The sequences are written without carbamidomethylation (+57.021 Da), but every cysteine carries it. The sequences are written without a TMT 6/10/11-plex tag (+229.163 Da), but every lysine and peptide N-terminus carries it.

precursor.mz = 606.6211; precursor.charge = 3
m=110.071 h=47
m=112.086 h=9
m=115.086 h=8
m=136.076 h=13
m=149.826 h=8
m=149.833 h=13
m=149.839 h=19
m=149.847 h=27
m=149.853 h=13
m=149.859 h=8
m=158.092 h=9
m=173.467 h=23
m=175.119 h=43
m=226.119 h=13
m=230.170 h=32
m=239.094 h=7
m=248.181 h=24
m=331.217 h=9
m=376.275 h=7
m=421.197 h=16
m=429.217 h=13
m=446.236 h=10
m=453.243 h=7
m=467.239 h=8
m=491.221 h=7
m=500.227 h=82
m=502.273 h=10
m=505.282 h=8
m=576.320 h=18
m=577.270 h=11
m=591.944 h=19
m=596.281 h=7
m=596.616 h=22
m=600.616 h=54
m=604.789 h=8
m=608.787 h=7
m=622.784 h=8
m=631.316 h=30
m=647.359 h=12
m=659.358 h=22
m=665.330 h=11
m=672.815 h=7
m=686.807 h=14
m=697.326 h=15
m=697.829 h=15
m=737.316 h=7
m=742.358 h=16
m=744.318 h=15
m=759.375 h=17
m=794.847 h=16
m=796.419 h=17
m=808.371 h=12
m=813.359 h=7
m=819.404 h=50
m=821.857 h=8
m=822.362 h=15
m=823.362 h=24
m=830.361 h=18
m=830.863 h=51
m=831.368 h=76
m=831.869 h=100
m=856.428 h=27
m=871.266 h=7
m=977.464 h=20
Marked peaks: -
Putative peptide: no confident match
Neutral mass: 1816.841 Da

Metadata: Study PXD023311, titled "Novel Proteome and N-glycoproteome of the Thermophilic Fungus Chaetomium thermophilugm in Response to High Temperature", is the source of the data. The sample was obtained from Thermochaetoides thermophila. Sample details: strain: CGMCC 3.17990; material: mycelium; medium: CCM medium; time: 3 days growth; temperature: 30, 50 and 55 °C mixed in one TMT set; fraction: 2. The protease here was trypsin. Fragmentation was carried out by HCD, with Q Exactive Plus as the instrument.